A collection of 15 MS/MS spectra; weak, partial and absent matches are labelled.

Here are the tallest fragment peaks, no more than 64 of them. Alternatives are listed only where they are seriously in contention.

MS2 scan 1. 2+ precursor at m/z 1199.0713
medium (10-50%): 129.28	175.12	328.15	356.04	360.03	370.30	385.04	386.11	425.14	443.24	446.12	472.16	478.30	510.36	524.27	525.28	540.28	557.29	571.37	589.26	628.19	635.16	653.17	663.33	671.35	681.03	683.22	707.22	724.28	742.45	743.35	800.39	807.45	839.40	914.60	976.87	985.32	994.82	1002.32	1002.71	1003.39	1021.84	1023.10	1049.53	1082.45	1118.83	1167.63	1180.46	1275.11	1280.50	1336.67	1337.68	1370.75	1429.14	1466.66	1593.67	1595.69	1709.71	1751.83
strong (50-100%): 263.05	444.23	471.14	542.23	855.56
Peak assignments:
m/z 175.12: y1+
m/z 444.23: y4+
m/z 557.29: y5+
m/z 671.35: y6+
m/z 742.45: y7+
m/z 855.56: y8+
m/z 1280.50: y11+
m/z 1337.68: y12+
m/z 1466.66: y13+
m/z 540.28: y5-NH3+
m/z 356.04: b3-H2O+
m/z 471.14: b4-H2O+
m/z 1709.71: b15-NH3+
m/z 743.35: y7+ isotope
Best match: EPFDVTNQEGN(deam)YFLANLPATR
Posterior probability: 80%
Lower-ranked matches: EPFDVTN(deam)QEGNYFLANLPATR (10%)

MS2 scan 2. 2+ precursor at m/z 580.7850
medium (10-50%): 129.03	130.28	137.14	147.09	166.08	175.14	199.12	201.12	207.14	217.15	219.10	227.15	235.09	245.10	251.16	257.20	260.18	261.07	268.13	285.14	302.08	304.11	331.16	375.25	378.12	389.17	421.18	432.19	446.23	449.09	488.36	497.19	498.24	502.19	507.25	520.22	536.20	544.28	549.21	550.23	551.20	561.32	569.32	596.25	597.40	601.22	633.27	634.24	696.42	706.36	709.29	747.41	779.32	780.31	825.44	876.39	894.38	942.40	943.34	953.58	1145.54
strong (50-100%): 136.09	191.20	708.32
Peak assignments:
m/z 147.09: y1+
m/z 260.18: y2+
m/z 331.16: y3+
m/z 446.23: y4+
m/z 561.32: y5+
m/z 708.32: y6+
m/z 779.32: y7+
m/z 942.40: y8+
m/z 507.25: y9++
m/z 219.10: b2+
m/z 129.03: y1-H2O+
m/z 201.12: b2-H2O+
m/z 191.20: a2+
m/z 136.09: Imm-Y
m/z 709.29: y6+ isotope
m/z 780.31: y7+ isotope
Best match: FAYAFN(deam)DAIK
Posterior probability: 98%
Lower-ranked matches: none found
PTMs: deamidation on N6; Cleavages seen: 9 of 9

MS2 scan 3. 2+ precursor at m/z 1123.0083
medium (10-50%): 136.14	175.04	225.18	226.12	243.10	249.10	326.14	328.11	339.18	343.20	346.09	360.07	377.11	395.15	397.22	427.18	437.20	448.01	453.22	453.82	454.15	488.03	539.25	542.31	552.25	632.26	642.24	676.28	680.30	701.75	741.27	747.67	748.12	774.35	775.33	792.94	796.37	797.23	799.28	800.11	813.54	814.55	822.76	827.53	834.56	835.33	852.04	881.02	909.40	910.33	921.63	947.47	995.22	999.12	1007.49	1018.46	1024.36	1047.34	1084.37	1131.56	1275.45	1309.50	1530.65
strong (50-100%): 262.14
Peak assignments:
m/z 175.04: y1+
m/z 262.14: y2+
m/z 377.11: y3+
m/z 909.40: y8+
m/z 1024.36: y9+
m/z 1530.65: y13+
m/z 243.10: b2+
m/z 360.07: y3-NH3+
m/z 835.33: y7-NH3+
m/z 1007.49: y9-NH3+
m/z 813.54: y14-H2O++
m/z 225.18: b2-H2O+
m/z 226.12: b2-NH3+
m/z 339.18: b3-NH3+
m/z 453.22: b4-H2O+
m/z 454.15: b4-NH3+
m/z 328.11: a3+
m/z 136.14: Imm-Y
Best match: QNIDMILYDDDGTFLNN(deam)SR
Posterior probability: 99%
Lower-ranked matches: none found
PTMs: deamidation on N17; Cleavages seen: 7 of 18

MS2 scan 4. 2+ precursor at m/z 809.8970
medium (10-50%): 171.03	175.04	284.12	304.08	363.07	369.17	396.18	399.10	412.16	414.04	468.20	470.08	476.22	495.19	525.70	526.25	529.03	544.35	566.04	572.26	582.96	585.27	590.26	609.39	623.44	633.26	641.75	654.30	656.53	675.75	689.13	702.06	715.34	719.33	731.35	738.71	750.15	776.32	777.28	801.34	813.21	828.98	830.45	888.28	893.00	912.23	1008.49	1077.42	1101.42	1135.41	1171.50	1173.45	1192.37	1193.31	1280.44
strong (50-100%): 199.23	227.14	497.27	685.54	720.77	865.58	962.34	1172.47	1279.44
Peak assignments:
m/z 363.07: y3+
m/z 476.22: y4+
m/z 590.26: y5+
m/z 719.33: y6+
m/z 776.32: y7+
m/z 962.34: y9+
m/z 1077.42: y10+
m/z 1192.37: y11+
m/z 1279.44: y12+
m/z 227.14: b2+
m/z 888.28: y8-NH3+
m/z 199.23: a2+
m/z 1280.44: y12+ isotope
Best match: ILISDN(deam)GEGENLSEK
Posterior probability: 98%
Lower-ranked matches: none found
PTMs: deamidation on N6; Cleavages seen: 10 of 14

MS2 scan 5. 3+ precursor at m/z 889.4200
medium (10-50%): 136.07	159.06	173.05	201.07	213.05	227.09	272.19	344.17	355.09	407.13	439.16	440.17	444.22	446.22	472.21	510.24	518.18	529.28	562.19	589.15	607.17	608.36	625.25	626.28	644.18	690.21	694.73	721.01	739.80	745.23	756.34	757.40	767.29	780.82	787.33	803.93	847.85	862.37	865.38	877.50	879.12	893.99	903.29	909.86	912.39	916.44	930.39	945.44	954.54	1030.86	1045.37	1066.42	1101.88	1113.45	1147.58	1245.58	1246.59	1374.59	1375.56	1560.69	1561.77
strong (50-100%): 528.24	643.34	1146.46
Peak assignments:
m/z 272.19: y2+
m/z 528.24: y4+
m/z 643.34: y5+
m/z 756.34: y6+
m/z 916.44: y7+
m/z 1045.37: y8+
m/z 1146.46: y9+
m/z 1245.58: y10+
m/z 1374.59: y11+
m/z 1560.69: y13+
m/z 780.82: y13++
m/z 909.86: y15++
m/z 1030.86: y17++
m/z 1066.42: y18++
m/z 1101.88: y19++
m/z 201.07: b2+
m/z 607.17: b6+
m/z 510.24: y4-H2O+
m/z 625.25: y5-H2O+
m/z 626.28: y5-NH3+
m/z 518.18: b5-H2O+
m/z 589.15: b6-H2O+
m/z 173.05: a2+
m/z 136.07: Imm-Y
m/z 159.06: Imm-W
m/z 529.28: y4+ isotope
m/z 644.18: y5+ isotope
m/z 1147.58: y9+ isotope
m/z 1561.77: y13+ isotope
Best match: AEYTAAIEAWGEEVTEC(cam)LN(deam)QKPR
Posterior probability: 80%
Lower-ranked matches: AEYTAAIEAWGEEVTEC(cam)LNQ(deam)KPR (15%)

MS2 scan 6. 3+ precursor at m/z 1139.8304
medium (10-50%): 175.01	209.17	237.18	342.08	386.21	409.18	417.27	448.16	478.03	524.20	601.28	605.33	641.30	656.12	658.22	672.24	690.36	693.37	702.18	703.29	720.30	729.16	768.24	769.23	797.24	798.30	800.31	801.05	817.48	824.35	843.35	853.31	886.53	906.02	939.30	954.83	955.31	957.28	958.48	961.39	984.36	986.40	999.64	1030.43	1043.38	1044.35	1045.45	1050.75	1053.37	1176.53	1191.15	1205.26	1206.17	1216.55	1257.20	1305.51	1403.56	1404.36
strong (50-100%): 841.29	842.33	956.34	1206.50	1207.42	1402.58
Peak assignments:
m/z 175.01: y1+
m/z 656.12: y5+
m/z 841.29: y7+
m/z 956.34: y8+
m/z 1043.38: y9+
m/z 1206.50: y10+
m/z 1305.51: y11+
m/z 1402.58: y12+
m/z 409.18: b4+
m/z 524.20: b5+
m/z 939.30: y8-NH3+
m/z 999.64: b18-H2O++
m/z 842.33: y7+ isotope
m/z 957.28: y8+ isotope
m/z 1044.35: y9+ isotope
m/z 1207.42: y10+ isotope
m/z 1403.56: y12+ isotope
Best match: ASSYDVFYTAHVQNM(ox)GDLPVYSN(deam)GQYC(cam)GTR
Posterior probability: 80%
Lower-ranked matches: ASSYDVFYTAHVQNM(ox)GDLPVYSNGQ(deam)YC(cam)GTR (5%); something else (15%)

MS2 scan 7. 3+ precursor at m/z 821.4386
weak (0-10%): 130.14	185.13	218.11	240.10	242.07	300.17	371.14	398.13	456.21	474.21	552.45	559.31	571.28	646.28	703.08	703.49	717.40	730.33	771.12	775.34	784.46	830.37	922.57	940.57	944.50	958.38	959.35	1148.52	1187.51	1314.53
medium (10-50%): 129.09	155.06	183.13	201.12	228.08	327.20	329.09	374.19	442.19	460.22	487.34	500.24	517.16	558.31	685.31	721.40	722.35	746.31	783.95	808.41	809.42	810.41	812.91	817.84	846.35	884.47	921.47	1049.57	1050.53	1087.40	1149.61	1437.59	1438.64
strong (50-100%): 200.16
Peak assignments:
m/z 218.11: y2+
m/z 374.19: y4+
m/z 487.34: y5+
m/z 558.31: y6+
m/z 721.40: y7+
m/z 808.41: y8+
m/z 921.47: y9+
m/z 1049.57: y10+
m/z 1148.52: y11+
m/z 1437.59: y13+
m/z 228.08: b2+
m/z 327.20: b3+
m/z 398.13: b4+
m/z 1314.53: b12+
m/z 129.09: y1-H2O+
m/z 300.17: y3-NH3+
m/z 703.49: y7-H2O+
m/z 1149.61: b22-H2O++
m/z 200.16: a2+ or y2-H2O+
m/z 559.31: y6+ isotope
m/z 809.42: y8+ isotope
m/z 922.57: y9+ isotope
m/z 1438.64: y13+ isotope
Best match: NIVAADLAEKC(cam)EVQISYAIGVAK
Posterior probability: 99%
Lower-ranked matches: none found
PTMs: carbamidomethylation on C11; Cleavages seen: 13 of 22

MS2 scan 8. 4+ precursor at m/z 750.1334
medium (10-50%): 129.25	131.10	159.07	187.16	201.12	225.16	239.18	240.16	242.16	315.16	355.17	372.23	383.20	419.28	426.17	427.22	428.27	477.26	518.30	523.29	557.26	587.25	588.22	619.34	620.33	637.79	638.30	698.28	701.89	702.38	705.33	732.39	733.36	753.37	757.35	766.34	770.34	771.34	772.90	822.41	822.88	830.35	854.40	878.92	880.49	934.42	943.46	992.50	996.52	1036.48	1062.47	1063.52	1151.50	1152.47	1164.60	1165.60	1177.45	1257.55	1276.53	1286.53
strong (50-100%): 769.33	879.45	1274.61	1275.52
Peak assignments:
m/z 477.26: y4+
m/z 239.18: y4++
m/z 753.37: y6+
m/z 854.40: y7+
m/z 1062.47: y9+
m/z 1177.45: y10+
m/z 1274.61: y11+
m/z 637.79: y11++
m/z 701.89: y12++
m/z 822.41: y14++
m/z 879.45: y15++
m/z 943.46: y16++
m/z 1036.48: y17++
m/z 242.16: b2+
m/z 225.16: b2-NH3+
m/z 1257.55: y11-NH3+ or y21++
m/z 159.07: Imm-W
m/z 1063.52: y9+ isotope
m/z 1275.52: y11+ isotope
Best match: IQENAEELWQLIQKPN(deam)AHTYIC(cam)GLK
Posterior probability: 80%
Lower-ranked matches: something else (20%)

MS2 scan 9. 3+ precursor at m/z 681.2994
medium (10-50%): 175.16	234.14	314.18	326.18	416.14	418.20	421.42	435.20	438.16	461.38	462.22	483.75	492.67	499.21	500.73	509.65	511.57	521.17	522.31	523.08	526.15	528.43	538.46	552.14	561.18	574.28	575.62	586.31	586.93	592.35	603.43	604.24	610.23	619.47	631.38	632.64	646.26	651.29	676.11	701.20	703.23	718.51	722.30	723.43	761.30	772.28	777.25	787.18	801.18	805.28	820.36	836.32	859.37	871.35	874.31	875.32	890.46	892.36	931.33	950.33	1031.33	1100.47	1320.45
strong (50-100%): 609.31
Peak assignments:
m/z 175.16: y1+
m/z 435.20: y3+
m/z 522.31: y4+
m/z 609.31: y5+
m/z 722.30: y6+
m/z 836.32: y7+
m/z 575.62: y10++
m/z 777.25: b6+
m/z 892.36: b7+
m/z 1320.45: b11+
m/z 761.30: b13++
m/z 418.20: y3-NH3+
m/z 874.31: b7-H2O+
m/z 931.33: b8-H2O+
m/z 610.23: y5+ isotope
Best match: ENFRDDN(deam)GQENISSPYR
Posterior probability: 95%
Lower-ranked matches: none found
PTMs: deamidation on N7; Cleavages seen: 8 of 16

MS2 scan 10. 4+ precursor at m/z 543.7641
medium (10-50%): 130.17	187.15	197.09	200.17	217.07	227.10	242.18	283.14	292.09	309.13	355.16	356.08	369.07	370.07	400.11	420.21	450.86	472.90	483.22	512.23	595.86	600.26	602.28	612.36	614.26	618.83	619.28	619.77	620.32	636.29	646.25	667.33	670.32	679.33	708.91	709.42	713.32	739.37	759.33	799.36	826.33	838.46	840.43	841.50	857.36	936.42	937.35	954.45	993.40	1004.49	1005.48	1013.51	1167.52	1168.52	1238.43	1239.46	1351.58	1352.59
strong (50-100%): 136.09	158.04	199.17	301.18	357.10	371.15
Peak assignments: -
Best match: no peptide assigned

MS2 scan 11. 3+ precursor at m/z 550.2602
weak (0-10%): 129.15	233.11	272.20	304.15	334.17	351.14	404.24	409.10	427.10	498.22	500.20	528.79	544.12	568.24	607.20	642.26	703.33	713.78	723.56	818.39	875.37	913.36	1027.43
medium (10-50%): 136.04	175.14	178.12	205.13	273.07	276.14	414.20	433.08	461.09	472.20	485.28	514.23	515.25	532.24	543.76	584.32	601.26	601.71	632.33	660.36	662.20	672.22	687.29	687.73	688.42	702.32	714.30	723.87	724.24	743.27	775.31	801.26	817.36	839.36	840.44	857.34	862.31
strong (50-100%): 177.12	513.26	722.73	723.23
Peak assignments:
m/z 175.14: y1+
m/z 404.24: y3+
m/z 461.09: y4+
m/z 532.24: y5+
m/z 702.32: y7+
m/z 817.36: y8+
m/z 409.10: y8++
m/z 543.76: y10++
m/z 601.26: y11++
m/z 687.29: y13++
m/z 722.73: y14++
m/z 205.13: b2+
m/z 276.14: b3+
m/z 273.07: y2-NH3+
m/z 177.12: a2+
m/z 703.33: y7+ isotope
m/z 818.39: y8+ isotope
Best match: GFAGDDRLN(deam)GLAGNDR
Posterior probability: 95%
Lower-ranked matches: none found
PTMs: deamidation on N9; Cleavages seen: 10 of 15

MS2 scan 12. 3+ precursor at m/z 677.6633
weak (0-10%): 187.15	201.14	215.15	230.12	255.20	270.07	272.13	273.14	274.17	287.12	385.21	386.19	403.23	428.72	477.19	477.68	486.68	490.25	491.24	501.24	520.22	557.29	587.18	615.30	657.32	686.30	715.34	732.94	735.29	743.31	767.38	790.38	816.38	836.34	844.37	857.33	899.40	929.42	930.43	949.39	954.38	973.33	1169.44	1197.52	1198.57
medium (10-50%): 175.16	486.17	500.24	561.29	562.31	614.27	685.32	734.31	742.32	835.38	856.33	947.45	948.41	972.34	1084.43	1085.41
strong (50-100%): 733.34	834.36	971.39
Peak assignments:
m/z 175.16: y1+
m/z 403.23: y3+
m/z 490.25: y4+
m/z 561.29: y5+
m/z 733.34: y7+
m/z 834.36: y8+
m/z 947.45: y9+
m/z 500.24: b4+
m/z 557.29: b5+
m/z 614.27: b6+
m/z 685.32: b7+
m/z 742.32: b8+
m/z 856.33: b9+
m/z 428.72: b9++
m/z 971.39: b10+
m/z 486.17: b10++
m/z 1084.43: b11+
m/z 1197.52: b12+
m/z 715.34: y7-H2O+
m/z 816.38: y8-H2O+
m/z 954.38: b10-NH3+
m/z 477.19: b10-H2O++
m/z 657.32: a7+
m/z 929.42: y9-H2O+ or b19++
m/z 491.24: y4+ isotope
m/z 501.24: b4+ isotope
m/z 562.31: y5+ isotope
m/z 615.30: b6+ isotope
m/z 686.30: b7+ isotope
m/z 734.31: y7+ isotope
m/z 743.31: b8+ isotope
m/z 835.38: y8+ isotope
m/z 857.33: b9+ isotope
m/z 948.41: y9+ isotope
m/z 972.34: b10+ isotope
m/z 1085.41: b11+ isotope
m/z 1198.57: b12+ isotope
Best match: DRLN(deam)GGAGNDILTGDASIDR
Posterior probability: 98%
Lower-ranked matches: none found
PTMs: deamidation on N4; Cleavages seen: 14 of 19

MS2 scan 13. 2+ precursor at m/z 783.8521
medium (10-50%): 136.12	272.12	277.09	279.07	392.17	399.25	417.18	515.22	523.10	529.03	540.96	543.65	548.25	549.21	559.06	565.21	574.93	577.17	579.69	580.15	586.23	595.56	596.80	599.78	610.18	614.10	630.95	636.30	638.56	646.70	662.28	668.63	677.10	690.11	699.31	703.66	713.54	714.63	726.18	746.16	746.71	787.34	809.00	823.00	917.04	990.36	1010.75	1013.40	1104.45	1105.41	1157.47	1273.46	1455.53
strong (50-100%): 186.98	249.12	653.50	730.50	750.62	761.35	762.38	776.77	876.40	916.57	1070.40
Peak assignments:
m/z 417.18: y3+
m/z 548.25: y4+
m/z 761.35: y6+
m/z 876.40: y7+
m/z 990.36: y8+
m/z 1104.45: y9+
m/z 277.09: b2+
m/z 392.17: b3+
m/z 577.17: b5+
m/z 272.12: y2-NH3+
m/z 399.25: y3-H2O+
m/z 1157.47: y10-H2O+
m/z 1273.46: y11-NH3+
m/z 249.12: a2+
m/z 136.12: Imm-Y
Best match: IYDANNN(deam)NVMQNR
Posterior probability: 75%
Lower-ranked matches: IYDANNNN(deam)VMQNR (20%)

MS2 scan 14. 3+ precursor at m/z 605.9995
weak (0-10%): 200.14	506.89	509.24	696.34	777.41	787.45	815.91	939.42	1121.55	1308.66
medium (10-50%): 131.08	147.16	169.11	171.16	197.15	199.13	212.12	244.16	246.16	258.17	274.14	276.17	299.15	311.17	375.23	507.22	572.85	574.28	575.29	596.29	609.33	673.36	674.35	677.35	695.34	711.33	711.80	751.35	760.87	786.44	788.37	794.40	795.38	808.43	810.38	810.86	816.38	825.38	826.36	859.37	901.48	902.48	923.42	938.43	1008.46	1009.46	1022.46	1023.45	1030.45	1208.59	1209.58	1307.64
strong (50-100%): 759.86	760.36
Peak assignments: -
Best match: unknown

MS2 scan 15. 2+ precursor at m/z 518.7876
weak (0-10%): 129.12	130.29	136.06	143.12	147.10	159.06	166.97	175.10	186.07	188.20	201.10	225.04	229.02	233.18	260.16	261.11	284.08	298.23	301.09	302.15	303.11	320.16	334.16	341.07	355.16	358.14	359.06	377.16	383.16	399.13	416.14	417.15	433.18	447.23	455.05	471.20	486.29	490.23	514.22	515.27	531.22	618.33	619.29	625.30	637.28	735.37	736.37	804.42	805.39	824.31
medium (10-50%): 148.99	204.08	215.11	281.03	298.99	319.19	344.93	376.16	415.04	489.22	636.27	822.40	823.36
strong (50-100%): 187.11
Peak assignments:
m/z 147.10: y1+
m/z 204.08: y2+
m/z 319.19: y3+
m/z 376.16: y4+
m/z 489.22: y5+
m/z 636.27: y6+
m/z 735.37: y7+
m/z 822.40: y8+
m/z 215.11: b2+
m/z 129.12: y1-H2O+
m/z 186.07: y2-H2O+
m/z 301.09: y3-H2O+
m/z 358.14: y4-H2O+
m/z 471.20: y5-H2O+
m/z 618.33: y6-H2O+
m/z 804.42: y8-H2O+
m/z 284.08: b3-H2O+
m/z 383.16: b4-H2O+
m/z 187.11: a2+
m/z 377.16: y4+ isotope
m/z 490.23: y5+ isotope
m/z 637.28: y6+ isotope
m/z 823.36: y8+ isotope
Best match: TISVFLGN(deam)GK
Posterior probability: 99%
Lower-ranked matches: none found
PTMs: deamidation on N8; Cleavages seen: 8 of 9

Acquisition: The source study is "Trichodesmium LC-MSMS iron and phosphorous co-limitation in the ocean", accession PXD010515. The sample originates from Trichodesmium erythraeum IMS101. Sample details: strain: IMS101. Proteins were digested with trypsin. Instrument | Orbitrap Fusion. The fragment scans are low resolution (about ±0.5 m/z).